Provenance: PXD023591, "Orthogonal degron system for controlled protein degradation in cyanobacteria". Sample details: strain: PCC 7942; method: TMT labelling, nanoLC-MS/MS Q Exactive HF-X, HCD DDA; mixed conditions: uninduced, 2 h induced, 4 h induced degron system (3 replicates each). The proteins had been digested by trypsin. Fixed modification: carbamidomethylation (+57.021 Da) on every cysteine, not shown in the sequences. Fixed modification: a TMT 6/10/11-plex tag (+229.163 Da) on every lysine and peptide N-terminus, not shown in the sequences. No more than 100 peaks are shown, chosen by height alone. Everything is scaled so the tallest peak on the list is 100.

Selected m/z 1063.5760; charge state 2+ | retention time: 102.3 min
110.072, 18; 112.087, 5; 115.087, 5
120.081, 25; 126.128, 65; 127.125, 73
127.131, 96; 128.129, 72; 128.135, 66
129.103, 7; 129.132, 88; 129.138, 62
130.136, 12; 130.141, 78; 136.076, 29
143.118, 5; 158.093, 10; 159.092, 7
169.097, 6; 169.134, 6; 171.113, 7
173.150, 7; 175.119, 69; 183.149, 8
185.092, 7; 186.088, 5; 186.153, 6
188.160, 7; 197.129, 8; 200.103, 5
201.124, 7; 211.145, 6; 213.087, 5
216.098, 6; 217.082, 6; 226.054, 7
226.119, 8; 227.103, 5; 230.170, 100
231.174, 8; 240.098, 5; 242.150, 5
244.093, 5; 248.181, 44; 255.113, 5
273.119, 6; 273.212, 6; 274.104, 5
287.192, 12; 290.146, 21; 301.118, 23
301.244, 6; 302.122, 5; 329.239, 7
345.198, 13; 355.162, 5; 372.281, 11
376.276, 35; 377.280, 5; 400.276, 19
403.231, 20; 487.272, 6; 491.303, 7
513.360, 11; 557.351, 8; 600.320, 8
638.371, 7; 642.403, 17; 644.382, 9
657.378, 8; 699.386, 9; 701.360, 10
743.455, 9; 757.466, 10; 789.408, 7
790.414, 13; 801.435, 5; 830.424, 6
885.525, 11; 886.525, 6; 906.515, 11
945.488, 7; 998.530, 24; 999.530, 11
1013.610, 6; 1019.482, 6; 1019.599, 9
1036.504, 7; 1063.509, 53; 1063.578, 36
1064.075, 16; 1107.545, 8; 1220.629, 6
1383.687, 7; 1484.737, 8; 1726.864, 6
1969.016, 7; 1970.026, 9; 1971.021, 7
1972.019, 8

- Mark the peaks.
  [(112.087, "immonium R-NH3"), (120.081, "immonium F"), (126.128, "tag reporter"), (127.125, "tag reporter"), (127.131, "tag reporter"), (128.129, "tag reporter"), (128.135, "tag reporter"), (129.132, "tag reporter"), (129.138, "tag reporter"), (130.136, "tag reporter"), (130.141, "tag reporter"), (136.076, "immonium Y"), (158.093, "y1-NH3"), (175.119, "y1"), (230.170, "whole tag"), (231.174, "whole tag iso1"), (242.150, "internal LAG"), (273.119, "y2-NH3"), (274.104, "internal SAD"), (287.192, "b1"), (290.146, "y2"), (372.281, "a2"), (400.276, "b2"), (403.231, "y3"), (513.360, "b3"), (642.403, "b4"), (743.455, "b5"), (906.515, "b6"), (1019.482, "y10-NH3"), (1019.599, "b7"), (1036.504, "y10"), (1063.578, "prec++"), (1064.075, "prec++ iso1"), (1107.545, "y11"), (1220.629, "y12"), (1383.687, "y13"), (1484.737, "y14"), (1726.864, "y16")]

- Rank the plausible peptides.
  GLLETYLAGFGVSADLDR, probability 0.99

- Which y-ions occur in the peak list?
  y1, y2, y3, y10, y11, y12, y13, y14 and y16.

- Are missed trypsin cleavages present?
  It has none.

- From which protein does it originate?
  Geranylgeranyl reductase (Synpcc7942_0508, Q31QX9), residues 220 to 237.

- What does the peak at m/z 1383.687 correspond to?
  m/z 1383.687 is due to y13, that is, the last 13 residues (YLAGFGVSADLDR), charge 1+.